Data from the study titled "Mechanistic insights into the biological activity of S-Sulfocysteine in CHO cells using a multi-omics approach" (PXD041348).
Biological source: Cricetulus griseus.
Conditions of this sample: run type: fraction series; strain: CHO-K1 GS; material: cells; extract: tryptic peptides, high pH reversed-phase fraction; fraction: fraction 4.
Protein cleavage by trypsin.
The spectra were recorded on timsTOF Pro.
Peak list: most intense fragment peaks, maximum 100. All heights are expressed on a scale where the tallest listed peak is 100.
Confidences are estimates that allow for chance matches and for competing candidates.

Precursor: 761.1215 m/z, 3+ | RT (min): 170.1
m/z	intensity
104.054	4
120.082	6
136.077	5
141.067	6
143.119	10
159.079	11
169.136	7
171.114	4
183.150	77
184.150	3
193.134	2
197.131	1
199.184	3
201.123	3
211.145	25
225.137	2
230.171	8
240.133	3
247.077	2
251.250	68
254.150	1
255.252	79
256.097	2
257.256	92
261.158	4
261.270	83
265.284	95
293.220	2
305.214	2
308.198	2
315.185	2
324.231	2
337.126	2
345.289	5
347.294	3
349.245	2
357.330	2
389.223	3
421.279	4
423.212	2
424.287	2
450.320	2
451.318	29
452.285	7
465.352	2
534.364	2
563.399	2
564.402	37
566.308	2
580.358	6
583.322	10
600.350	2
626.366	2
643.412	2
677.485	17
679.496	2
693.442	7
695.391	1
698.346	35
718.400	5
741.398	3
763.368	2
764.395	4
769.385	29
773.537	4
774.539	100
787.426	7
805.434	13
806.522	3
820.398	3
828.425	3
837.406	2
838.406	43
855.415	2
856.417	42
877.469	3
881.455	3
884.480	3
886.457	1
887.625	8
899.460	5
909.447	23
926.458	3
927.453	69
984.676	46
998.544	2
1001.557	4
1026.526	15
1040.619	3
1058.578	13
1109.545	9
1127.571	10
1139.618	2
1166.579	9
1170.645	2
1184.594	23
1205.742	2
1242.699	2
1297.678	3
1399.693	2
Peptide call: (tmtpro)-FMDASAVTGIPLPLIK(tmtpro) [high]
Modified residues: a TMTpro tag on the N-terminus and a TMTpro tag on K16 | Chemical formula: C94[13C]14H179N19[15N]4O27S | Calculated mass: 2280.3413 Da | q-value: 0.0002 | Observed mass: 2280.343 Da
Explained peaks:
104.054 immonium M
120.082 immonium F
143.119 int. AV-CO
171.114 int. AV
183.150 int. IP-CO
201.123 int. VT
211.145 int. IP
305.214 intact tag
308.198 int. PLP
421.279 int. IPLP
424.287 a1+
451.318 y1+
452.285 b1+
534.364 int. PLPLI
564.402 y2+
583.322 b2+
677.485 y3+
698.346 b3+
769.385 b4+
774.539 y4+
828.425 a5+
838.406 b5-H2O+
856.417 b5+
887.625 y5+
899.460 a6+
909.447 b6-H2O+
927.453 b6+
984.676 y6+
1026.526 b7+
1127.571 b8+
1166.579 b9-H2O+
1184.594 b9+
1297.678 b10+